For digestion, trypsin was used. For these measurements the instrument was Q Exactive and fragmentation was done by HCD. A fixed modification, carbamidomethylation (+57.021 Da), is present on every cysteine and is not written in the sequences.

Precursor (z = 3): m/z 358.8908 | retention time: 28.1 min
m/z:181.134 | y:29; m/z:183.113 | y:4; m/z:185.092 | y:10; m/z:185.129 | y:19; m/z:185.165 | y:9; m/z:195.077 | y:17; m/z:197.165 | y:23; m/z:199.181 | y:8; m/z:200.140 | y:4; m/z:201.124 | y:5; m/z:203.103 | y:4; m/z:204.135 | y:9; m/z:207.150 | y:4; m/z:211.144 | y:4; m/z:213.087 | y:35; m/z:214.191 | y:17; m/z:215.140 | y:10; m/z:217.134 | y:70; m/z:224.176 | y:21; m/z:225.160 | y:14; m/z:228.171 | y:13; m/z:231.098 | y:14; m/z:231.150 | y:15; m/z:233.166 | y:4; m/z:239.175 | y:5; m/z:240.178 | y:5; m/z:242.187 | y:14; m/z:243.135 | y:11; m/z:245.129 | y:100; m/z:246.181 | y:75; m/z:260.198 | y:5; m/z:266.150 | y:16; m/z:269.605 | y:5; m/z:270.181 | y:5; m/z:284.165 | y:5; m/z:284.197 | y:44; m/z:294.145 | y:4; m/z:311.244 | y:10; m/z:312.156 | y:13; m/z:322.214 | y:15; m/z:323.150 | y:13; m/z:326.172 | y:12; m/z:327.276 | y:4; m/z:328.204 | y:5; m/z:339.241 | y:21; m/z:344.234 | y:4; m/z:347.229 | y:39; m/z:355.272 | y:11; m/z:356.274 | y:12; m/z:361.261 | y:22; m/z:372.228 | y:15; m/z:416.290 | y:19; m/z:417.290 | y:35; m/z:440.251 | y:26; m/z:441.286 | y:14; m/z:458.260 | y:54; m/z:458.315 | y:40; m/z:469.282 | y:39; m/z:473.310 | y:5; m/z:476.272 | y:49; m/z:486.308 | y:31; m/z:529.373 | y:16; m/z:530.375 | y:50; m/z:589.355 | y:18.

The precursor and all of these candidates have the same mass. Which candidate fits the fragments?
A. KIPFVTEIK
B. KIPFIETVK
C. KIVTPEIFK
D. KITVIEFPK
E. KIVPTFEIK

KIPFIETVK, labeled B. Matched b and y ion counts: 5 for A, 7 for B, 3 for C, 1 for D and 3 for E.

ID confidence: 0.99
Ions assigned: 246.181 = y2, 347.229 = y3, 476.272 = y4, 589.355 = y5, 242.187 = b2, 339.241 = b3, 486.308 = b4, 228.171 = y2-H2O, 458.260 = y4-H2O, 224.176 = b2-H2O, 225.160 = b2-NH3, 322.214 = b3-NH3, 469.282 = b4-NH3, 214.191 = a2, 311.244 = a3, 458.315 = a4